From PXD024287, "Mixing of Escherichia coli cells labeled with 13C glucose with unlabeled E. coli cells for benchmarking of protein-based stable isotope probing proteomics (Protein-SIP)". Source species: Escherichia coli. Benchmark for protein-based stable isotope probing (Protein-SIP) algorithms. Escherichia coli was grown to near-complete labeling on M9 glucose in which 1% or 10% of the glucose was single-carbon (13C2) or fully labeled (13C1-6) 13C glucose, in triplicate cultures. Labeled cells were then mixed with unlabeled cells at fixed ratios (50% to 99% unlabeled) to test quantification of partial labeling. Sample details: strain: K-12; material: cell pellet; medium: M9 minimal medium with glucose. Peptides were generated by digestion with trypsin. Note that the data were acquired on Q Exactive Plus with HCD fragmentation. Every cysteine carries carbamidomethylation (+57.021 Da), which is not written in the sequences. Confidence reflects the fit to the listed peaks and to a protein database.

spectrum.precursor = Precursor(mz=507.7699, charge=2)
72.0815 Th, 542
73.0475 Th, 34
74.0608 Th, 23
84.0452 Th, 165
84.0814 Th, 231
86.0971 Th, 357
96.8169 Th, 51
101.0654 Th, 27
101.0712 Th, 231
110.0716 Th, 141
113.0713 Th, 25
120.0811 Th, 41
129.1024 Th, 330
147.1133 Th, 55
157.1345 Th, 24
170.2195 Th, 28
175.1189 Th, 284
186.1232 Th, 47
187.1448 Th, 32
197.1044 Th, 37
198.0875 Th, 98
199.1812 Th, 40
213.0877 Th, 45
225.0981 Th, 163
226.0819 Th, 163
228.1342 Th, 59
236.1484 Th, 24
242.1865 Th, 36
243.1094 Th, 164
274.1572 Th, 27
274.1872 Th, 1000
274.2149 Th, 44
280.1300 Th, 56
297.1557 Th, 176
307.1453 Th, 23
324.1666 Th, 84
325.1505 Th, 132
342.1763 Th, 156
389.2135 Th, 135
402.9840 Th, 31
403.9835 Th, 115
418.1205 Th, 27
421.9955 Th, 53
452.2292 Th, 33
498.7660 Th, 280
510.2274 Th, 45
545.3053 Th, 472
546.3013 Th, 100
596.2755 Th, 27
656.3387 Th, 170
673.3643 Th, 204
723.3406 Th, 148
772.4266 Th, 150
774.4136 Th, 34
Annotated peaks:
175.1189	y1
274.1872	y2
389.2135	y3
545.3053	y5
673.3643	y6
772.4266	y7
243.1094	b2
342.1763	b3
656.3387	y6-NH3
225.0981	b2-H2O
226.0819	b2-NH3
324.1666	b3-H2O
325.1505	b3-NH3
452.2292	b4-H2O
510.2274	b5-NH3
723.3406	b7-H2O
101.0712	a1
498.7660	p-H2O++
228.1342	VQ internal
72.0815	immonium V
84.0452	immonium Q-NH3
Proposed sequence: QNVQGVDVR
Reliability: confident, 99%
Modifications: none
Chemical formula: C41H71N15O15
Theoretical neutral mass: 1013.5254 Da
Intensity explained: 66%
Bond coverage: 6 of 8
Precursor neutral mass: 1013.525 Da
Stretches of unproven order: Q1-N2, G5-V6